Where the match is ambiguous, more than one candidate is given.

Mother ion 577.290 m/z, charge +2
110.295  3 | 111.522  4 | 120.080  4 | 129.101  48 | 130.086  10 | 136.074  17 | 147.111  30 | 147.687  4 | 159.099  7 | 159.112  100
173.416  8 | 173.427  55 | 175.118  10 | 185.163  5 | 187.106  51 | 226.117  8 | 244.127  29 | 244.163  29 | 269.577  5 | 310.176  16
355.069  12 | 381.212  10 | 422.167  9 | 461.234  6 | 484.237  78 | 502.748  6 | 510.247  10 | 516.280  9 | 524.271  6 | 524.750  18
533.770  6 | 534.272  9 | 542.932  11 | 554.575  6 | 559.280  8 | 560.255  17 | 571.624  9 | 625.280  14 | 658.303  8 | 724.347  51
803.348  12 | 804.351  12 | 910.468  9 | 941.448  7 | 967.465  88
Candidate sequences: {"SVGK[Carboxymethyl]VDEAYK": 0.75}
Peak labels: 159.112 = a2, 967.465 = y8, 484.237 = y8²⁺, 187.106 = b2, 724.347 = y6, 129.101 = y1-H2O, 147.111 = y1, 244.127 = b3, 136.074 = imm(Y), 310.176 = y2, 625.280 = y5, 381.212 = y3, 510.247 = y4, 130.086 = y1-NH3, 226.117 = b3-H2O, 533.770 = y9²⁺

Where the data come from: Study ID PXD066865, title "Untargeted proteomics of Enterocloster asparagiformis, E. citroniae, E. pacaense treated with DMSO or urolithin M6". Sample details: material: cell lysate; treatment: vehicle (DMSO); time: 4 h. Proteolysis was carried out with trypsin. Mass spectrometer: Orbitrap Fusion.